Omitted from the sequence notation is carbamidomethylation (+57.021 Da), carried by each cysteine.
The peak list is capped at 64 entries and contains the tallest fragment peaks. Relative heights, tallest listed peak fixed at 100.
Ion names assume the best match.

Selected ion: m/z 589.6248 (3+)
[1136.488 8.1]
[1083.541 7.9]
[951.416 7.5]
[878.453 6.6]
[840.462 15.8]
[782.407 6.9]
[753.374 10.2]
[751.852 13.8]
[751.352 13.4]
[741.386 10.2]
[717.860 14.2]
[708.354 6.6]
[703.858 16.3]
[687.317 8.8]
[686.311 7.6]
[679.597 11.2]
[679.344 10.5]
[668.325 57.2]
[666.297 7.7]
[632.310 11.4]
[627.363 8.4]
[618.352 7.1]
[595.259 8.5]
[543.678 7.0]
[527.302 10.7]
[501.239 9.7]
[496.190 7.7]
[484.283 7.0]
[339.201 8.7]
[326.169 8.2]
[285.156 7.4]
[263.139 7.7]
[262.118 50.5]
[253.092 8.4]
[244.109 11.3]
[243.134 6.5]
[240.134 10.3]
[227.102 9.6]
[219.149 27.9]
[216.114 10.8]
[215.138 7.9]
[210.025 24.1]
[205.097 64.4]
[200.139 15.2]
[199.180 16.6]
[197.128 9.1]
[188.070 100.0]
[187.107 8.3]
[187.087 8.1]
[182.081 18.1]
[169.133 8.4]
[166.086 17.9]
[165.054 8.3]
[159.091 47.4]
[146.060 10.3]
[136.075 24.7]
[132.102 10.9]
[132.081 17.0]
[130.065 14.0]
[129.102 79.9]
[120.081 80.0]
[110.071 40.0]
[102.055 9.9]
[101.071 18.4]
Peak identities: b3-H2O^2+ at 120.081 | y1 at 205.097 | b12^2+ at 668.325 | y2 at 262.118 | imm. W at 159.091 | imm. H at 110.071 | imm. Q at 101.071 | b8 at 840.462 | b2 at 200.139 | b13^2+ at 717.860 | y2-H2O at 244.109 | b3-NH3 at 240.134 | b7 at 741.386 | b14^2+ at 753.374 | imm. E at 102.055 | y1-H2O at 187.087 | y6-H2O at 666.297 | GWHD internal at 496.190 | GQV internal at 285.156 | b5 at 484.283
Candidates, best first:
- AKGQVQEVGWHDVAGW (confidence 99%)
Mods: none
Calculated mass: 1765.8536 Da
Error: -0.6 ppm
Intensity explained: 43%
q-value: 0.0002
Source protein: ATP-dependent 6-phosphofructokinase, liver type (PFKL, P17858)
Organism: Homo sapiens
Neutral mass: 1765.853 Da

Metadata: In terms of species, the sample is from Homo sapiens. Sample details: material: prefrontal cortex, sarkosyl-insoluble filament extract; clinical group: FTLD-TDP type C; extract: sarkosyl-insoluble, chymotrypsin digest; fraction: 1. Digested with chymotrypsin. For these measurements the instrument was Q Exactive Plus and fragmentation was done by HCD.